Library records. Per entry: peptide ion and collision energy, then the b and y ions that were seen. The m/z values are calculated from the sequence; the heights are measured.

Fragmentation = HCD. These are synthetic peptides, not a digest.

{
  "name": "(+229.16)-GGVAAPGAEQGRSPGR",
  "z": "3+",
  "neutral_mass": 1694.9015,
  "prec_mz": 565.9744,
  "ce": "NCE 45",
  "mz": [175.119, 232.140, 287.192, 315.178, 329.193, 344.213, 379.207, 416.225, 443.282, 479.247, 514.319, 556.284, 585.356, 591.802, 627.321, 640.849, 739.430, 810.467, 939.510, 957.486, 1014.508, 1111.560, 1182.597, 1253.635],
  "rel": [480, 40, 60, 20, 330, 220, 120, 200, 650, 10, 1000, 170, 660, 40, 70, 30, 120, 50, 50, 20, 20, 80, 30, 40],
  "label": ["y1", "y2", "b1", "y6^2", "y3", "b2", "y7^2", "y4", "b3", "y9^2", "b4", "y11^2", "b5", "y12^2", "y13^2", "b12^2", "b7", "b8", "b9", "y9", "y10", "y11", "y12", "y13"]
}

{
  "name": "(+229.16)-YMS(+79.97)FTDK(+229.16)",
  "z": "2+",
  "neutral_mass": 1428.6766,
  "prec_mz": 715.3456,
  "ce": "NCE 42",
  "mz": [376.276, 393.234, 491.303, 524.274, 592.350, 739.419],
  "rel": [1000, 650, 160, 220, 150, 100],
  "label": ["y1", "b1", "y2", "b2", "y3", "y4"]
}

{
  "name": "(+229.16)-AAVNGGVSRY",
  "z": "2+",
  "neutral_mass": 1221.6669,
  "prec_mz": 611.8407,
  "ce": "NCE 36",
  "mz": [182.081, 301.207, 372.244, 471.313, 521.304, 585.356, 638.326, 642.377, 699.399, 752.369, 798.467, 851.437, 885.499, 922.474],
  "rel": [270, 480, 490, 310, 480, 280, 130, 130, 1000, 440, 410, 290, 210, 730],
  "label": ["y1", "b1", "b2", "b3", "b9^2", "b4", "y6", "b5", "b6", "y7", "b7", "y8", "b8", "y9"]
}

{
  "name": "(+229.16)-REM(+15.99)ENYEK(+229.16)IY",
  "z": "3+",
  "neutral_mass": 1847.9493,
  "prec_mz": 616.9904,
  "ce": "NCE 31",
  "mz": [182.081, 258.161, 295.165, 331.678, 396.200, 453.221, 534.753, 599.274, 652.423, 777.903, 781.466, 944.529, 1058.572, 1187.615, 1197.541],
  "rel": [244, 195, 183, 98, 195, 256, 98, 439, 1000, 183, 878, 488, 342, 159, 110],
  "label": ["y1", "b2^2", "y2", "b3^2", "b4^2", "b5^2", "b6^2", "b7^2", "y3", "b8^2", "y4", "y5", "y6", "y7", "b7"]
}

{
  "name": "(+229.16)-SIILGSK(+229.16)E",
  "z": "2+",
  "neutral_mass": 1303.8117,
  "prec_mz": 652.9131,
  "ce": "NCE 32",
  "mz": [317.202, 430.286, 505.318, 543.370, 579.387, 592.350, 649.372, 656.454, 713.476, 762.456, 800.508, 875.540, 988.624],
  "rel": [630, 630, 110, 810, 270, 180, 1000, 600, 180, 790, 90, 590, 300],
  "label": ["b1", "b2", "y2", "b3", "b7^2", "y3", "y4", "b4", "b5", "y5", "b6", "y6", "y7"]
}

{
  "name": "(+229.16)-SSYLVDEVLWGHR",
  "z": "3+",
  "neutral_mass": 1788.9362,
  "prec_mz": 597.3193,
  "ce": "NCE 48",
  "mz": [175.119, 312.178, 317.202, 369.199, 404.234, 555.279, 567.298, 668.363, 680.382, 767.431, 779.450, 894.477, 896.474, 1011.501, 1023.520],
  "rel": [410, 70, 170, 230, 640, 300, 1000, 170, 570, 60, 80, 300, 50, 60, 70],
  "label": ["y1", "y2", "b1", "y3", "b2", "y4", "b3", "y5", "b4", "y6", "b5", "b6", "y7", "y8", "b7"]
}

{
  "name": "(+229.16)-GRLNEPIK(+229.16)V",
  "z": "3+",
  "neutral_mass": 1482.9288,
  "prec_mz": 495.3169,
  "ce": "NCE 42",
  "mz": [118.086, 222.150, 278.692, 335.714, 343.244, 400.235, 443.293, 448.761, 475.344, 505.303, 556.377, 588.428, 670.420, 685.481, 799.462, 814.524, 896.515, 928.567, 1009.599, 1041.651],
  "rel": [30, 310, 30, 270, 60, 520, 70, 520, 1000, 140, 70, 290, 80, 690, 140, 30, 30, 20, 90, 20],
  "label": ["y1", "b2^2", "b3^2", "b4^2", "y4^2", "b5^2", "b2", "b6^2", "y2", "b7^2", "b3", "y3", "b4", "y4", "b5", "y5", "b6", "y6", "b7", "y7"]
}